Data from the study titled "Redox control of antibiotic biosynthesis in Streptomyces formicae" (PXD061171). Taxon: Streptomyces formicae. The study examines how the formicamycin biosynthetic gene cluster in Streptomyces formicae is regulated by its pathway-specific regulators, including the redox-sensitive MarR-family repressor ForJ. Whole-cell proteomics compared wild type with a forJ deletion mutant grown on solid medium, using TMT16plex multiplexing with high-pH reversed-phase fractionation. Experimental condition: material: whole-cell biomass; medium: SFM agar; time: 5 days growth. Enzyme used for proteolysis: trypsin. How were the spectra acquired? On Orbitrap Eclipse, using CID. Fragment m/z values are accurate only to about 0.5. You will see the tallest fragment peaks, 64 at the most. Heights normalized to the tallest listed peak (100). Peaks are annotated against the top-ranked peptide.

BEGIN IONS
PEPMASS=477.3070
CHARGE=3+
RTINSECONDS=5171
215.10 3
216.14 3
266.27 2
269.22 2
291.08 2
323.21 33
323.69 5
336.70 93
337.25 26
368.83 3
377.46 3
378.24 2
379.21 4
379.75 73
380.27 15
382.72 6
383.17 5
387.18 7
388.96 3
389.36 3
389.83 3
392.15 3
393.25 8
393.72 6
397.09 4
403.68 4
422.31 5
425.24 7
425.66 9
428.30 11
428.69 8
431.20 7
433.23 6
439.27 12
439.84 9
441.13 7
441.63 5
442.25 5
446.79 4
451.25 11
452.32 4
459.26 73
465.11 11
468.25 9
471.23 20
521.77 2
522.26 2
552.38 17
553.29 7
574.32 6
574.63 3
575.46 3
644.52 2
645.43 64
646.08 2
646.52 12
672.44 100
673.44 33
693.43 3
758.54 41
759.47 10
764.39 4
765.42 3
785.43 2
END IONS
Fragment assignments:
| m/z | ion |
|---|---|
| 336.70 | y6(2+) |
| 379.75 | b5(2+) |
| 389.36 | y3 |
| 393.25 | y7(2+) |
| 428.30 | b6(2+) |
| 574.32 | b3 |
| 645.43 | b4 |
| 672.44 | y6 |
| 673.44 | y6 13C |
| 758.54 | b5 |
| 759.47 | b5 13C |
| 785.43 | y7 |
Sequences that fit:
1. [TMTpro]-GVLALPVSTLR, 0.99
Calculated monoisotopic mass: 1428.8989 Da | Share of listed intensity explained: 52% | Bonds covered: 5 of 10 | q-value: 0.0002 | Observed mass: 1428.899 Da